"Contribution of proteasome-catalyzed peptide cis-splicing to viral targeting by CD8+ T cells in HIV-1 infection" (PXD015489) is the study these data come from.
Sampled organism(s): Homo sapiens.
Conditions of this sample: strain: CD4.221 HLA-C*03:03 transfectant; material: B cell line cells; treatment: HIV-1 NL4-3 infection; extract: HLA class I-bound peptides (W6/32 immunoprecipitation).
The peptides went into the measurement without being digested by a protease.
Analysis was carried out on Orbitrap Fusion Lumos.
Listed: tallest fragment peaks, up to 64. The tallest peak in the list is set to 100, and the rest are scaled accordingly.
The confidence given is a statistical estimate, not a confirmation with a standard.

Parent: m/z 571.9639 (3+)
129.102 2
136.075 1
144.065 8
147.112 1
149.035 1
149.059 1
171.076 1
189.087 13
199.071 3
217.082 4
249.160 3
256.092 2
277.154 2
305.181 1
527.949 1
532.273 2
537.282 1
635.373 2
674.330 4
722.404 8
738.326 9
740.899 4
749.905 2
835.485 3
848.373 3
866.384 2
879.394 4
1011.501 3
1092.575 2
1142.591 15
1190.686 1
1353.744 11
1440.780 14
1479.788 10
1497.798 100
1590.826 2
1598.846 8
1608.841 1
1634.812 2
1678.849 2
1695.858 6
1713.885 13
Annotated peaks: 147.112 y1; 305.181 y3; 635.373 y6; 722.404 y7; 835.485 y8; 1190.686 y11; 1353.744 y12; 1440.780 y13; 1497.798 y14; 1598.846 y15; 217.082 b2; 879.394 b8; 129.102 y1-H2O; 1479.788 y14-H2O; 199.071 b2-H2O; 256.092 b3-H2O; 189.087 a2; 136.075 imm Y
Assignment: DTGSYRAQISTKTSAK
Confidence: 0.99
Alternative assignments: none
Modified residues: none
Elemental formula: C71H120N22O27
Calculated mass: 1712.8693 Da
Bonds covered: 10 of 15
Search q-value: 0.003
Protein match: SLAM family member 6 (SLAMF6, Q96DU3)
Residues: 103-118
Taxon: Homo sapiens
Neutral mass: 1712.870 Da